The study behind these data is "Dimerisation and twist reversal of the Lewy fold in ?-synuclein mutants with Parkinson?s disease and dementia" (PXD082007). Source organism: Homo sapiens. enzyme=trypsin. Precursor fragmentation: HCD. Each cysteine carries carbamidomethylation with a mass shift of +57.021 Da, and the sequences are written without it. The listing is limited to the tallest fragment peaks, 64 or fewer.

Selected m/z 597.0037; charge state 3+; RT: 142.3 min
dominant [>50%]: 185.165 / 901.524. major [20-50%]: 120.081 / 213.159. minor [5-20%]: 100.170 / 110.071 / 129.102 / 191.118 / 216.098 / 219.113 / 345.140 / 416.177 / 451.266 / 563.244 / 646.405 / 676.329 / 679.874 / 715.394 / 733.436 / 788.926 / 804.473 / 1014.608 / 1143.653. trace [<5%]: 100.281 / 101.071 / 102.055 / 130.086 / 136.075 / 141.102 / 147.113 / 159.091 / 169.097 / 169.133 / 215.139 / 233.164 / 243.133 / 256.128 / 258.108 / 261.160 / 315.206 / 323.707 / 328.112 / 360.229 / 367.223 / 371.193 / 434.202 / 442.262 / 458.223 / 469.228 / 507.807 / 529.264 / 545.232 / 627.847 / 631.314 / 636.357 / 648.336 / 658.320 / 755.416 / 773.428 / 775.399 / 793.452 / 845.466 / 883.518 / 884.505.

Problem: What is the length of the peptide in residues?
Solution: Its length is 16 residues.

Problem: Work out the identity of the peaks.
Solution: {"147.113": "y1", "646.405": "y5", "323.707": "y5²⁺", "733.436": "y6", "367.223": "y6²⁺", "804.473": "y7", "901.524": "y8", "451.266": "y8²⁺", "1014.608": "y9", "507.807": "y9²⁺", "1143.653": "y10", "636.357": "y11²⁺", "679.874": "y12²⁺", "715.394": "y13²⁺", "788.926": "y14²⁺", "845.466": "y15²⁺", "213.159": "b2", "360.229": "b3", "775.399": "b7", "129.102": "y1-H2O", "130.086": "y1-NH3", "883.518": "y8-H2O", "884.505": "y8-NH3", "442.262": "y8-H2O²⁺", "627.847": "y11-NH3²⁺", "185.165": "a2", "141.102": "internal-PA-CO", "169.097": "internal-PA", "191.118": "internal-FA-CO", "215.139": "internal-EI-CO", "216.098": "internal-SQ", "219.113": "internal-FA", "233.164": "internal-LF-CO", "243.133": "internal-EI", "256.128": "internal-PAS", "258.108": "internal-QE", "261.160": "internal-LF", "345.140": "internal-SQE", "371.193": "internal-QEI", "416.177": "internal-ASQE", "434.202": "internal-FASQ", "458.223": "internal-SQEI", "101.071": "Imm-Q", "102.055": "Imm-E", "120.081": "Imm-F"}

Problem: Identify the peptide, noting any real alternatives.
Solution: VLFASQEIPASPFRVK (0.99)